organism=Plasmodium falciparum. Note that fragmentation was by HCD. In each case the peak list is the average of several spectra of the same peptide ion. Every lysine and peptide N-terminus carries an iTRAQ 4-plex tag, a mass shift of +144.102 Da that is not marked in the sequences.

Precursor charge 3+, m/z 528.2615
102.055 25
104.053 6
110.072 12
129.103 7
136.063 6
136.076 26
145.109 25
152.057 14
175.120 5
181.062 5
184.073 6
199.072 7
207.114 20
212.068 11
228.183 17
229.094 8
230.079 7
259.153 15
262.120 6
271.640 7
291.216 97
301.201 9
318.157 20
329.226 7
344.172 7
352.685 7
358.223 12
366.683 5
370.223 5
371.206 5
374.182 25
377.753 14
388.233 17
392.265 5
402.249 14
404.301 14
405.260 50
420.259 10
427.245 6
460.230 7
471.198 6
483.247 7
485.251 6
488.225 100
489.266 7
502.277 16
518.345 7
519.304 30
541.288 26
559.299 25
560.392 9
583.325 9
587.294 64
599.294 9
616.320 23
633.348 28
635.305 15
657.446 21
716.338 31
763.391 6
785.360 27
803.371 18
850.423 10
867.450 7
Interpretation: NDNVESFNNNK (confidence 0.99)
Modified residues: only the fixed ones
Chemical formula: C60[13C]6H103N19[15N]2O24
Monoisotopic mass: 1581.7627 Da
Bond coverage: 10 of 10
Order taken from the database: none
Ions assigned:
y1 291.216
y2 405.260
y3 519.304
y4 633.348
y6 867.450
b1 259.153
b2 374.182
b3 488.225
b4 587.294
b5 716.338
b6 803.371
y2-NH3 388.233
y3-NH3 502.277
y4-NH3 616.320
y5-NH3 763.391
y6-NH3 850.423
b3-NH3 471.198
b6-H2O 785.360
a3 460.230
a4 559.299
internal NN 229.094
internal DN 230.079
internal FN 262.120
imm(E) 102.055
intact tag 145.109